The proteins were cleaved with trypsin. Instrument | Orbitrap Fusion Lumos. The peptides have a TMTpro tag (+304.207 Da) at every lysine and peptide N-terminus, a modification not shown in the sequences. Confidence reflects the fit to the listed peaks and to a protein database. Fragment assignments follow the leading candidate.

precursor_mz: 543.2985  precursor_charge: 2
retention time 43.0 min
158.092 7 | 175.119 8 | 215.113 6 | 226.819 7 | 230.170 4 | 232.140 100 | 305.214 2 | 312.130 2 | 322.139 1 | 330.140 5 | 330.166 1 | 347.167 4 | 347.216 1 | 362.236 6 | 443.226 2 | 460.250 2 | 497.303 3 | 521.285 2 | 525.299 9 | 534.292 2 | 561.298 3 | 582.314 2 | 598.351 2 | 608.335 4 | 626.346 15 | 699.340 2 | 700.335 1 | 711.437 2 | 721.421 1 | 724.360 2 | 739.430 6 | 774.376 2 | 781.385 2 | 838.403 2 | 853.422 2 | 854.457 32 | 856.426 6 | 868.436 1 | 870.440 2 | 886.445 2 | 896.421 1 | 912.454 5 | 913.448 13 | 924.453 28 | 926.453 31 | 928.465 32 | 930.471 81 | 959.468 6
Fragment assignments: {"y1": 175.12, "y2": 232.14, "y3": 347.17, "y4": 460.25, "y5": 561.30, "y6": 724.36, "b1": 362.24, "b2": 525.30, "b3": 626.35, "b4": 739.43, "b5": 854.46, "y1-NH3": 158.09, "y2-NH3": 215.11, "y3-NH3": 330.14, "y4-NH3": 443.23, "b3-H2O": 608.34, "b4-H2O": 721.42, "a2": 497.30, "a3": 598.35, "a4": 711.44, "precursor-H2O++": 534.29, "internal TLN(deam)": 330.17, "tag ion": 305.21}
Leading candidate: GYTLN(deam)GR (firm)
Precursor mass error: -1.2 ppm | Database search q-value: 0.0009 | Observed mass: 1084.582 Da